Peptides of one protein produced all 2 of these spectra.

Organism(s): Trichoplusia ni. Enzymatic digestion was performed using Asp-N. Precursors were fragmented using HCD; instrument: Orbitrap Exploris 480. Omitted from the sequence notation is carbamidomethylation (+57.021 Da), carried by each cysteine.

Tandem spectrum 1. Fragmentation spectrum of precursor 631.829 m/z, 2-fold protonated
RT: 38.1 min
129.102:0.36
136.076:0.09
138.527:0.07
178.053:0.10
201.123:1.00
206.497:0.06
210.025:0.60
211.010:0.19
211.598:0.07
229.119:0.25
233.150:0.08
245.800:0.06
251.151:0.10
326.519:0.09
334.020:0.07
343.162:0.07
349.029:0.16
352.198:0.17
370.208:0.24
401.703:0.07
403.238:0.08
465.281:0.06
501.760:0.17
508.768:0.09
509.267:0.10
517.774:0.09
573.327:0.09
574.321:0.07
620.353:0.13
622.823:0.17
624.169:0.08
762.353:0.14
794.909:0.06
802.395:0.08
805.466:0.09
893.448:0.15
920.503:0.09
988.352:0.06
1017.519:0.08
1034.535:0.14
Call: DLNDGKHLHTL (confident, 99%)
Annotation: 233.150: y2+, 370.208: y3+, 620.353: y5+, 805.466: y7+, 403.238: y7++, 920.503: y8+, 1034.535: y9+, 517.774: y9++, 574.321: y10++, 229.119: b2+, 343.162: b3+, 893.448: b8+, 352.198: y3-H2O+, 465.281: y4-H2O+, 1017.519: y9-NH3+, 508.768: y9-H2O++, 762.353: b7-H2O+, 201.123: a2+, 622.823: precursor-H2O++, 251.151: int HL, 509.267: y9-H2O++ iso1

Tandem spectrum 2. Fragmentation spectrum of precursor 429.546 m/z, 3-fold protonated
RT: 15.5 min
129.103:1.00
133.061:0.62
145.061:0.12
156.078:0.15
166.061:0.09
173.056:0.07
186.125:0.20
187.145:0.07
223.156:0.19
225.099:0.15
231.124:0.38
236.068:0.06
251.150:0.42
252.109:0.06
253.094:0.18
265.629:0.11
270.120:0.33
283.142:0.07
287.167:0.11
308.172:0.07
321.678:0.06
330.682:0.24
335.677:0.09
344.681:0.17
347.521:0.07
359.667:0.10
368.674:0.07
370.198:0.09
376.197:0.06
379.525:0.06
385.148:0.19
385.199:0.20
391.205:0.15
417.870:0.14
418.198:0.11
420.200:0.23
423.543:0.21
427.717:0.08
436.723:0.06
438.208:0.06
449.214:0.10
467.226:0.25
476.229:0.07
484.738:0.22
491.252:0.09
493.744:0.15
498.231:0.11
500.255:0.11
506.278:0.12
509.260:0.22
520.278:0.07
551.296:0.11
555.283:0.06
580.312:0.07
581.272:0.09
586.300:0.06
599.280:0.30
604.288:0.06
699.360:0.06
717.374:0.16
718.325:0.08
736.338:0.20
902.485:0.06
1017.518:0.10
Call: DGKHLHTLDHN (confident, 99%)
Annotation: 133.061: y1+, 270.120: y2+, 385.148: y3+, 498.231: y4+, 599.280: y5+, 736.338: y6+, 368.674: y6++, 493.744: y8++, 586.300: y10++, 391.205: y10+++, 173.056: b2+, 438.208: b4+, 551.296: b5+, 344.681: b6++, 902.485: b8+, 1017.518: b9+, 509.260: b9++, 252.109: y2-H2O+, 253.094: y2-NH3+, 581.272: y5-H2O+, 718.325: y6-H2O+, 359.667: y6-H2O++, 484.738: y8-H2O++, 283.142: b3-H2O+, 420.200: b4-H2O+, 335.677: b6-H2O++, 500.255: b9-H2O++, 145.061: a2+, 423.543: precursor-H2O+++, 186.125: int GK, 223.156: int HL-CO, 251.150: int HL, 467.226: int HTLD

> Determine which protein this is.
Small ribosomal subunit protein RACK1 (LOC113499550, A0A7E5W5F8).

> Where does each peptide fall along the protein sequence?
DLNDGKHLHTL (220-230), DGKHLHTLDHN (223-233).

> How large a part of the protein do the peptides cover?
Covered: 14 of 319 residues = 4%.